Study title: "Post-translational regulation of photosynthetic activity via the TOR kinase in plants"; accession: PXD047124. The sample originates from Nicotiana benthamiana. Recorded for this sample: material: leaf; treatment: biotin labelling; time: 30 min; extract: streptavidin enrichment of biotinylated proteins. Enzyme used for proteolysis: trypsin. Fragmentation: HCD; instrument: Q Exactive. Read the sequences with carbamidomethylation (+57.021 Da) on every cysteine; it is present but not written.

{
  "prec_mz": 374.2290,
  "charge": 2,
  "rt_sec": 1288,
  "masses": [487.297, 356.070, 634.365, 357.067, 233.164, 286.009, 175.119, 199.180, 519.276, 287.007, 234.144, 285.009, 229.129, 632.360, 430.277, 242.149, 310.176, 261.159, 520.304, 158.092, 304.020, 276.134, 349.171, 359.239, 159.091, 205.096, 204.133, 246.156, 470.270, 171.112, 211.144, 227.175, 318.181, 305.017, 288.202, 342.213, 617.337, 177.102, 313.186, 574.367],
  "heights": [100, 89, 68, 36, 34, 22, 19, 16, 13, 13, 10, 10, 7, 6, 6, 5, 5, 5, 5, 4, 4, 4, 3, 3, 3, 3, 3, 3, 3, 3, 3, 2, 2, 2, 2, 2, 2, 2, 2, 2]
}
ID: IFGAIAR (99%)
Modifications: none; Molecular formula: C35H58N10O8; Calculated monoisotopic mass: 746.4439 Da; Precursor mass error: -0.6 ppm; Matched intensity: 52%; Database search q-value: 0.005
Annotation:
| m/z | ion |
|---|---|
| 158.092 | y1-17 |
| 175.119 | y1 |
| 177.102 | int(FG-28) |
| 205.096 | int(FG) |
| 229.129 | y2-17 |
| 233.164 | a2 |
| 242.149 | int(GAI) |
| 246.156 | y2 |
| 261.159 | b2 |
| 276.134 | int(FGA) |
| 313.186 | int(GAIA) |
| 318.181 | b3 |
| 342.213 | y3-17 |
| 359.239 | y3 |
| 430.277 | y4 |
| 470.270 | y5-17 |
| 487.297 | y5 |
| 617.337 | y6-17 |
| 634.365 | y6 |